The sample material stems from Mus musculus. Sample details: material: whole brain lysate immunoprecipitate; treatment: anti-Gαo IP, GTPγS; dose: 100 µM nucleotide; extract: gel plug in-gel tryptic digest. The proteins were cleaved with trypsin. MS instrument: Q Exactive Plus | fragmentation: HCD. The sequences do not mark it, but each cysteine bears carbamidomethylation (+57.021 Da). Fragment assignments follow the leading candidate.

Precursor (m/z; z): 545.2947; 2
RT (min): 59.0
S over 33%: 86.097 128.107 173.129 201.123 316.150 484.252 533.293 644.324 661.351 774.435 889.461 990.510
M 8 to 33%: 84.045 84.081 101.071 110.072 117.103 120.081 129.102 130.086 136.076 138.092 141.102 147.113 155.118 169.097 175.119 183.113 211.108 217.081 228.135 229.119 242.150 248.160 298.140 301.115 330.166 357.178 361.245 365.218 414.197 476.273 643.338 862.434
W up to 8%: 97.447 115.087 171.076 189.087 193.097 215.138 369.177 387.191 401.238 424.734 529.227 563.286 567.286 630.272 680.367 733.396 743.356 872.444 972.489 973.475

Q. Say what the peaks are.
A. [(147.113, "y(1)"), (248.160, "y(2)"), (361.245, "y(3)"), (476.273, "y(4)"), (533.293, "y(5)"), (661.351, "y(6)"), (774.435, "y(7)"), (889.461, "y(8)"), (990.510, "y(9)"), (201.123, "b(2)"), (316.150, "b(3)"), (129.102, "y(1)-H2O"), (130.086, "y(1)-NH3"), (643.338, "y(6)-H2O"), (644.324, "y(6)-NH3"), (872.444, "y(8)-NH3"), (973.475, "y(9)-NH3"), (183.113, "b(2)-H2O"), (298.140, "b(3)-H2O"), (173.129, "a(2)"), (189.087, "internal TD-CO"), (215.138, "internal LT"), (217.081, "internal TD"), (229.119, "internal DL"), (242.150, "internal LQ"), (301.115, "internal QGD"), (330.166, "internal TDL"), (357.178, "internal DLQ"), (387.191, "internal GDLT"), (414.197, "internal DLQG"), (84.045, "Q-NH3 immonium"), (84.081, "K-NH3 immonium"), (86.097, "L/I immonium"), (101.071, "Q immonium")]

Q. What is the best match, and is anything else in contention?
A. VTDLQGDLTK
Assignment confidence: 99%

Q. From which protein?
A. WD repeat-containing protein 47 (Wdr47, Q8CGF6), residues 869 to 878.

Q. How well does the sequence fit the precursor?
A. Using the theoretical m/z of 545.2930, one obtains an error of +3.2 ppm.

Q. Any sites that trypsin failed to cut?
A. Missed sites: 0.

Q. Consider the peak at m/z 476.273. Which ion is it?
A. The peak at m/z 476.273 comes from y(4), that is, the last 4 residues (DLTK), charge 1+.